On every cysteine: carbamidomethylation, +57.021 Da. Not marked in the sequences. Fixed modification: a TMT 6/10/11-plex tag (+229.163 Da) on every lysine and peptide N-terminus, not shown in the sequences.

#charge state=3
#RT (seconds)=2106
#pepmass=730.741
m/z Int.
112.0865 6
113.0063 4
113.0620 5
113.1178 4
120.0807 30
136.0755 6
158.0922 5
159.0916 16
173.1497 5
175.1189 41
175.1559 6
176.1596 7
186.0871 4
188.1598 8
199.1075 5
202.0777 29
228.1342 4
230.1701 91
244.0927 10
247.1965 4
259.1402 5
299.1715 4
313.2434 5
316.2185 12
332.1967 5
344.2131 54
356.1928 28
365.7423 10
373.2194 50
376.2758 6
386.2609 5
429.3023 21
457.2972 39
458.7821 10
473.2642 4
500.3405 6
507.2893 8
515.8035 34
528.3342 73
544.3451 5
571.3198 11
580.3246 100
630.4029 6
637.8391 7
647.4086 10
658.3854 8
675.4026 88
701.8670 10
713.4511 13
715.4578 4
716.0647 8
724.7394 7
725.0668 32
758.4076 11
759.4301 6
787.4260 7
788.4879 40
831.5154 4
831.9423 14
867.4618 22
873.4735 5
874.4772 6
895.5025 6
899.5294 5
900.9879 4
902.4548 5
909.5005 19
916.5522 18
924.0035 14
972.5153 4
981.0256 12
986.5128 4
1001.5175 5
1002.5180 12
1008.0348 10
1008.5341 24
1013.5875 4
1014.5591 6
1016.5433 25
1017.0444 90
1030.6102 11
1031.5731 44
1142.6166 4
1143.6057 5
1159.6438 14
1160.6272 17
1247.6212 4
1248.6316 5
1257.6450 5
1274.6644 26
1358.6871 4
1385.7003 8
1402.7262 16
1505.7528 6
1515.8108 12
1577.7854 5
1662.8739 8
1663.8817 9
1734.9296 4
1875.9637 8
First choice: NLAFIQDENWKPTR
Assignment confidence: secure
Modified residues: only the fixed ones
Theoretical neutral mass: 2189.1999 Da
Intensity explained: 72%
Bonds covered: 12 of 13
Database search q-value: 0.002
Residues the ladder does not order: P12-T13
Annotation: 580.3246 [y(7)^2]; 230.1701 [intact tag]; 675.4026 [b(4)]; 528.3342 [b(3)]; 344.2131 [b(1)]; 373.2194 [y(3)]; 1031.5731 [b(7)]; 175.1189 [y(1)]; 788.4879 [b(5)]; 457.2972 [b(2)]; 515.8035 [y(6)^2]; 725.0668 [prec-17^3]; 120.0807 [imm F]; 356.1928 [y(3)-17]; 1274.6644 [b(9)]; 867.4618 [y(12)^2]; 429.3023 [a(2)]; 909.5005 [b(11)^2]; 916.5522 [b(6)]; 1402.7262 [y(9)]; 159.0916 [imm W]; 831.9423 [y(11)^2]; 1159.6438 [y(7)]; 924.0035 [y(13)^2]; 713.4511 [y(4)-17]; 1515.8108 [y(10)]; 316.2185 [a(1)]; 571.3198 [y(7)-18^2]; 758.4076 [y(10)^2]; 458.7821 [y(5)^2]; 365.7423 [y(4)^2]; 244.0927 [internal QD]; 701.8670 [y(9)^2]; 647.4086 [a(4)]; 1663.8817 [y(11)+i]; 1662.8739 [y(11)]; 507.2893 [y(6)-17^2]; 1385.7003 [y(9)-17]; 658.3854 [internal NWK]; 787.4260 [internal ENWK]; 637.8391 [y(8)^2]; 724.7394 [prec-18^3]; 112.0865 [imm R-17]; 500.3405 [a(3)]; 199.1075 [internal PT]; 332.1967 [internal LAF]; 259.1402 [y(2)-17]; 544.3451 [internal WK]; 158.0922 [y(1)-17]; 900.9879 [b(11)-17^2]

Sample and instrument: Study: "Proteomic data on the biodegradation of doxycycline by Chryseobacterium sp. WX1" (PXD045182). Organism: Chryseobacterium sp. P567. Experimental condition: strain: WX1; material: cells; time: 24 h; medium: doxycycline degradation medium. The proteins had been digested by trypsin. Acquisition details: instrument Orbitrap Exploris 480, fragmentation HCD.